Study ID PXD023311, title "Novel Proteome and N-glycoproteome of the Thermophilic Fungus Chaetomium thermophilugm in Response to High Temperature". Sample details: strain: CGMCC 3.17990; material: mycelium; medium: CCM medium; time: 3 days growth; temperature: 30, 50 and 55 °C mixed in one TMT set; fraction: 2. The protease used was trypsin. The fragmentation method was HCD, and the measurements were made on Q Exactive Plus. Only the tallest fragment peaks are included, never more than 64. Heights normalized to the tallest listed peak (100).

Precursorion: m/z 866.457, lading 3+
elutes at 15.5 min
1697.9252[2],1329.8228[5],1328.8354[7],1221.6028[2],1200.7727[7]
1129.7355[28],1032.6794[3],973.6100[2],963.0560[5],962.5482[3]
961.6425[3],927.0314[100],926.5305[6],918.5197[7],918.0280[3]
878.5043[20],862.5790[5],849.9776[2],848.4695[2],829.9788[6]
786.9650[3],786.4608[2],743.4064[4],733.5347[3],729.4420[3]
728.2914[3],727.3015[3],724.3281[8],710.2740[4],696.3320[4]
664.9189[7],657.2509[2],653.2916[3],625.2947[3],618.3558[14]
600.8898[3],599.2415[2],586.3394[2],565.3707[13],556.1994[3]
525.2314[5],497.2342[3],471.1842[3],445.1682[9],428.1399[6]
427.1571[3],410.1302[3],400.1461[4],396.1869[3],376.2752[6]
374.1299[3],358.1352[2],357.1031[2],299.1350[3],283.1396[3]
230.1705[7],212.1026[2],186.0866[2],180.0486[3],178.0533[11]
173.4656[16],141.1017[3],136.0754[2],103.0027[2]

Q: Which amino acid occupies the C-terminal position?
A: K = lysine.

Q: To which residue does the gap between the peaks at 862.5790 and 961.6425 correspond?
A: They sit 99.0635 apart, and that matches valine (V) (residue mass 99.0684).

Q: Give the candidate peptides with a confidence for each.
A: {"SGDNAQTAPPSNEGAAPAVEK[TMT6plex]K[TMT6plex]": "99%"}

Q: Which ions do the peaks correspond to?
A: y1+ 376.2752, y2+ 733.5347, y3+ 862.5790, y4+ 961.6425, y5+ 1032.6794, y6+ 1129.7355, y6++ 565.3707, y7+ 1200.7727, y7++ 600.8898, y9+ 1328.8354, y9++ 664.9189, y10++ 729.4420, y11++ 786.4608, y12++ 829.9788, y13++ 878.5043, y14++ 927.0314, y15++ 962.5482, b4+ 374.1299, b5+ 445.1682, y14-H2O++ 918.0280, y14-NH3++ 918.5197, b4-NH3+ 357.1031, b5-H2O+ 427.1571, b5-NH3+ 428.1399, b6-NH3+ 556.1994, b7-NH3+ 657.2509, b8-H2O+ 727.3015, b8-NH3+ 728.2914, internal NA 186.0866, internal PSN 299.1350, internal GDNA 358.1352, internal PPSN 396.1869, internal PPSNE 525.2314, cleaved tag 230.1705, y11++ iso1 786.9650, y15++ iso1 963.0560

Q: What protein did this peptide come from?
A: PWWP domain-containing protein (CTHT_0009460, G0S0B8, Chaetomium thermophilum), residues 2 to 23.

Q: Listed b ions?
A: b4 and b5.

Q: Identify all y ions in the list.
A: y1, y2, y3, y4, y5, y6, y7, y9, y10, y11, y12, y13, y14 and y15.

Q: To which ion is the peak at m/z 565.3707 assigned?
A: The signal at m/z 565.3707 corresponds to y6++, namely the last 6 residues (PAVEKK), charge 2+.